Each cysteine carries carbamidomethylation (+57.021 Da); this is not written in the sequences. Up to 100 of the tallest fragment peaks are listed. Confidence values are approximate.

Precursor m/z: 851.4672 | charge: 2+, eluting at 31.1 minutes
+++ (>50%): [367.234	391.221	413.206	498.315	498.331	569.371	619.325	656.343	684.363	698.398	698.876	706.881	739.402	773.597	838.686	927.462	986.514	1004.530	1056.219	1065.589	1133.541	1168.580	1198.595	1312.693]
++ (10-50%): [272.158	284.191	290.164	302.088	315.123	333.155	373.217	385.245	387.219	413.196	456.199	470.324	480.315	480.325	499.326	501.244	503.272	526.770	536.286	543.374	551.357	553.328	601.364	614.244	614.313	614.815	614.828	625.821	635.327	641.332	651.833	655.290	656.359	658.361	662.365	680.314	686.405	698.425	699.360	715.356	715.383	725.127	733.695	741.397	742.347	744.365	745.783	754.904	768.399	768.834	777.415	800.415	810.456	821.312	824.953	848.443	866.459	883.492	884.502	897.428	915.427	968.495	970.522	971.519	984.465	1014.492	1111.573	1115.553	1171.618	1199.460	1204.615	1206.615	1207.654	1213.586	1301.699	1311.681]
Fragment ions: 1065.59 b11-H2O, 619.33 y6, 367.23 b4-H2O, 391.22 y4, 986.51 y10-H2O, 569.37 b6, 1004.53 y10, 498.33 b5, 1204.62 y12, 480.32 b5-H2O, 385.25 b4, 1115.55 y11-H2O, 272.16 y3-H2O, 884.50 b9 M+1, 883.49 b9, 970.52 b10, 971.52 b10 M+1, 866.46 b9-NH3, 551.36 b6-H2O
Best candidate: AIVTLAEGQSIDITTGL (firm, 99%)
Modifications: none
Formula: C74H128N18O27
Calculated monoisotopic mass: 1700.9196 Da
Bond coverage: 8 of 16
From protein: Large ribosomal subunit protein uL23 (rplW, Q9A8V1)
Taxon: Caulobacter vibrioides
Precursor neutral mass: 1700.920 Da
Order not shown by the fragments: A1-T4, G8-Q9, D12-I13, T14-L17

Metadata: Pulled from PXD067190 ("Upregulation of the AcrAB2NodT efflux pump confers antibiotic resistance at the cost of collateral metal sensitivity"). The biological source of the sample is Caulobacter vibrioides. The study asks what physiological cost comes from constitutive upregulation of the AcrAB2NodT efflux pump in a Caulobacter vibrioides tipR deletion mutant, which is sensitive to copper and other transition metals. Whole-cell proteomes of exponential-phase cultures, treated with copper for one hour, were analysed by LC-MS/MS. The sample: material: whole cells (total protein fraction). Proteins were subjected to digestion with trypsin. MS/MS acquired on timsTOF Pro.